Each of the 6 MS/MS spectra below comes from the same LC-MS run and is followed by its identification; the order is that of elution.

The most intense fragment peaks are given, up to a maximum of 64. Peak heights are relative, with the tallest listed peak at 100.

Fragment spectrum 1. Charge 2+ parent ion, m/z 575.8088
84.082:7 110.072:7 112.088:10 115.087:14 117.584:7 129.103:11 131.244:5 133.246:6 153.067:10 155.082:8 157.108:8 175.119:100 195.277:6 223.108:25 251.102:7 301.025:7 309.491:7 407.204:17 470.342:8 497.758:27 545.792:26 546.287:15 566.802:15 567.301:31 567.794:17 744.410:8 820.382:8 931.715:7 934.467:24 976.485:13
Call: SYRPTSAGRR, probability 90%
Matched intensity: 53%
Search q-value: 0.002
Precursor neutral mass: 1149.603 Da
Stretches of unproven order: S1-Y2, P4-G8
Annotated peaks: 175.119 = y1 +R, 744.410 = y7, 251.102 = b2 +SY, 407.204 = b3 +R, 820.382 = b8, 976.485 = b9 +R, 157.108 = y1-H2O, 223.108 = a2, 566.802 = precursor-H2O²⁺, 567.301 = precursor-NH3²⁺, 112.088 = imm(R-NH3)

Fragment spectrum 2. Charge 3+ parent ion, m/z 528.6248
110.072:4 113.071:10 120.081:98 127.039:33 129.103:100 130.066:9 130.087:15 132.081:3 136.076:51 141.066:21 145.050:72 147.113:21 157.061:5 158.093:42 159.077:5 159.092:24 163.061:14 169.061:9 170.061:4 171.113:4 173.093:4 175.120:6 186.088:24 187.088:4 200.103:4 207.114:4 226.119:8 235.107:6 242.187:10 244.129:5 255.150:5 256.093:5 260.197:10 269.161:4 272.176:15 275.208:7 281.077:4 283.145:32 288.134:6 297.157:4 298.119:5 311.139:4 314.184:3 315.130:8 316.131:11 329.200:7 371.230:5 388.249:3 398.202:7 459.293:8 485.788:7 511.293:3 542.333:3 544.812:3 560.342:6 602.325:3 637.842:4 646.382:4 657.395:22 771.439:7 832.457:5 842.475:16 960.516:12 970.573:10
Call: NAEWIKANPTAQLK, probability 99%
Matched intensity: 42%
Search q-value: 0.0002
Precursor neutral mass: 1582.853 Da
Stretches of unproven order: N1-A2, A11-Q12
Annotated peaks: 147.113 = y1 +K, 260.197 = y2 +L, 459.293 = y4 +AQ, 560.342 = y5 +T, 657.395 = y6 +P, 329.200 = y6²⁺, 771.439 = y7 +N, 842.475 = y8 +A, 970.573 = y9 +K, 485.788 = y9²⁺, 542.333 = y10²⁺ +I, 186.088 = b2 +NA, 315.130 = b3 +E, 129.103 = y1-H2O, 130.087 = y1-NH3, 242.187 = y2-H2O, 371.230 = y3-NH3, 169.061 = b2-NH3, 158.093 = a2, 314.184 = int(KAN), 398.202 = int(PTAQ), 159.092 = imm(W)

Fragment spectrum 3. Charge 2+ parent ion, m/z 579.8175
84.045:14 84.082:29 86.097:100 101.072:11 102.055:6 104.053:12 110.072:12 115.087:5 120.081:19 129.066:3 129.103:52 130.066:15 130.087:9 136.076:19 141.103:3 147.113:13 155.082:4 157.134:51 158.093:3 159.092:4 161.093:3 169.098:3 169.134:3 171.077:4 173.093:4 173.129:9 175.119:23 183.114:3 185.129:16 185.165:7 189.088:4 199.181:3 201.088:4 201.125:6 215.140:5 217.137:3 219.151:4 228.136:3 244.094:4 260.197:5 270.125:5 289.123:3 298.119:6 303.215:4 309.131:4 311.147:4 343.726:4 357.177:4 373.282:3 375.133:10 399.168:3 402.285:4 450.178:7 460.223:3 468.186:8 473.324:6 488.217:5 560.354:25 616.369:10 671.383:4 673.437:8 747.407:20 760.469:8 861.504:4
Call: [-17.0265]-QWTSLSAVKR, probability 99%
Matched intensity: 40%
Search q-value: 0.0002
Precursor neutral mass: 1157.620 Da
Stretches of unproven order: Q1-W2
Annotated peaks: 175.119 = y1 +R, 303.215 = y2 +K, 402.285 = y3 +V, 473.324 = y4 +A, 560.354 = y5 +S, 673.437 = y6 +L, 760.469 = y7 +S, 298.119 = b2 +[-17.0265]-QW, 399.168 = b3 +T, 158.093 = y1-NH3, 468.186 = b4-H2O, 84.045 = a1, 270.125 = a2, 84.082 = imm(K-NH3), 86.097 = imm(L/I), 101.072 = imm(Q), 159.092 = imm(W)

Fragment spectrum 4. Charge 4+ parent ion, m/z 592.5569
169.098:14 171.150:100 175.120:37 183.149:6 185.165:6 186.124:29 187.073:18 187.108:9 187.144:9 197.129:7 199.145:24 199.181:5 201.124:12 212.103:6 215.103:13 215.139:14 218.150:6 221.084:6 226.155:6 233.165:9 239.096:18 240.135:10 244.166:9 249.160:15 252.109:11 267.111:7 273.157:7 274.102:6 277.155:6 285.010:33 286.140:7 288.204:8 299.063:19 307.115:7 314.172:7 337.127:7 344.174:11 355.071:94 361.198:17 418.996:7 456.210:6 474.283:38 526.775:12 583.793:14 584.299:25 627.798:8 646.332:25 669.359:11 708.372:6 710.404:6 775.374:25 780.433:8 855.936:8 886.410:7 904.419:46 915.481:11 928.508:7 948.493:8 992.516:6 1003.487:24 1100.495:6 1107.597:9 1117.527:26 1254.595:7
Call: VVDASGKTLLEHNVEEGDIWR, probability 99%
Matched intensity: 57%
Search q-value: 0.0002
Precursor neutral mass: 2366.198 Da
Stretches of unproven order: A4-S5, G6-K7, T8-E11, G17-D18
Annotated peaks: 175.120 = y1 +R, 361.198 = y2 +W, 474.283 = y3 +I, 646.332 = y5 +GD, 775.374 = y6 +E, 904.419 = y7 +E, 1003.487 = y8 +V, 1117.527 = y9 +N, 1254.595 = y10 +H, 627.798 = y10²⁺, 855.936 = y14²⁺, 948.493 = y16²⁺ +GK, 199.145 = b2 +VV, 314.172 = b3 +D, 344.174 = y2-NH3, 886.410 = y7-H2O, 1100.495 = y9-NH3, 171.150 = a2, 186.124 = int(GK), 187.073 = int(DA), 187.108 = int(VD-CO), 187.144 = int(TL-CO), 197.129 = int(TL-H2O), 215.103 = int(VD), 215.139 = int(TL), 252.109 = int(HN), 267.111 = int(EH), 273.157 = int(SGK), 274.102 = int(DAS), 286.140 = int(VDA)

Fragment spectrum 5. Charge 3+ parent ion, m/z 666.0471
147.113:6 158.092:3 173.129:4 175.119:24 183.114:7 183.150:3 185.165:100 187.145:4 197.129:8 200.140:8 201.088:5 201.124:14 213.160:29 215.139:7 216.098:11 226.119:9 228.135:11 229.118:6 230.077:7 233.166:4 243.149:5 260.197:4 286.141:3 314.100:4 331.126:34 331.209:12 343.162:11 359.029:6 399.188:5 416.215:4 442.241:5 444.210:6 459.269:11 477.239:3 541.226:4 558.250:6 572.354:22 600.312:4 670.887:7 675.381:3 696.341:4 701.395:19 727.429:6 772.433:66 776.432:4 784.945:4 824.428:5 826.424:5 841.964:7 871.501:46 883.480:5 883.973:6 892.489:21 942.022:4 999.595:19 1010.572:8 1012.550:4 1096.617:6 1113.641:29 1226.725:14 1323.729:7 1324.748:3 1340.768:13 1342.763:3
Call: IVTNDLNLNKVAELQGVR, probability 99%
Matched intensity: 81%
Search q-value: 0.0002
Precursor neutral mass: 1995.119 Da
Stretches of unproven order: G16-V17
Annotated peaks: 175.119 = y1 +R, 331.209 = y3 +GV, 459.269 = y4 +Q, 572.354 = y5 +L, 701.395 = y6 +E, 772.433 = y7 +A, 871.501 = y8 +V, 999.595 = y9 +K, 1113.641 = y10 +N, 1226.725 = y11 +L, 1340.768 = y12 +N, 670.887 = y12²⁺, 727.429 = y13²⁺ +L, 784.945 = y14²⁺ +D, 841.964 = y15²⁺ +N, 892.489 = y16²⁺ +T, 942.022 = y17²⁺ +V, 213.160 = b2 +IV, 158.092 = y1-NH3, 442.241 = y4-NH3, 1096.617 = y10-NH3, 776.432 = y14-NH3²⁺, 883.973 = y16-NH3²⁺, 185.165 = a2, 173.129 = int(VT-CO), 183.114 = int(VT-H2O), 200.140 = int(LN-CO), 201.088 = int(AE), 201.124 = int(VT), 216.098 = int(TN), 228.135 = int(LN), 229.118 = int(DL), 230.077 = int(ND), 331.126 = int(TND), 343.162 = int(NDL), 444.210 = int(TNDL)

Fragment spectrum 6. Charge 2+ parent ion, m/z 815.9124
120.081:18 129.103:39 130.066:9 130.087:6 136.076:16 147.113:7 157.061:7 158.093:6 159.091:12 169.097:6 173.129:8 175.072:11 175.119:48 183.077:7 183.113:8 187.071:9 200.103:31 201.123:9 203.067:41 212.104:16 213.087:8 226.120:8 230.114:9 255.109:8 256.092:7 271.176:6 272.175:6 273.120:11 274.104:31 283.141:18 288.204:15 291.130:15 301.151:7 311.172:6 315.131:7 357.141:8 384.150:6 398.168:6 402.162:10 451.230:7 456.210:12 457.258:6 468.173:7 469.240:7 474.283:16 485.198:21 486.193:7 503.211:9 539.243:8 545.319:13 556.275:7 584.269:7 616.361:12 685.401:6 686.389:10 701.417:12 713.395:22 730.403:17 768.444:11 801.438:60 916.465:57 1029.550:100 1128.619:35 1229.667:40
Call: SDAQTVLDANAAWLR, probability 99%
Matched intensity: 70%
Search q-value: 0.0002
Precursor neutral mass: 1629.810 Da
Stretches of unproven order: S1-D2
Annotated peaks: 175.119 = y1 +R, 288.204 = y2 +L, 474.283 = y3 +W, 545.319 = y4 +A, 616.361 = y5 +A, 730.403 = y6 +N, 801.438 = y7 +A, 916.465 = y8 +D, 1029.550 = y9 +L, 1128.619 = y10 +V, 1229.667 = y11 +T, 203.067 = b2 +SD, 274.104 = b3 +A, 402.162 = b4 +Q, 503.211 = b5 +T, 158.093 = y1-NH3, 271.176 = y2-NH3, 457.258 = y3-NH3, 256.092 = b3-H2O, 384.150 = b4-H2O, 485.198 = b5-H2O, 584.269 = b6-H2O, 175.072 = a2, 173.129 = int(TV-CO), 183.113 = int(TV-H2O), 187.071 = int(DA), 200.103 = int(AQ), 201.123 = int(TV), 212.104 = int(QT-H2O), 230.114 = int(QT), 283.141 = int(AQT-H2O), 301.151 = int(AQT), 315.131 = int(DAQ), 159.091 = imm(W)

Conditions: Sample species: Nitrospira moscoviensis. Conditions of this sample: strain: M-1; genome: NZ_CP011801.1; material: cells; medium: NOB mineral salts medium with nitrite; setting: membrane bioreactor, steady state; extract: membrane protein fraction (DDM solubilised). Protein digestion was performed with trypsin. Mass spectrometer: Q Exactive.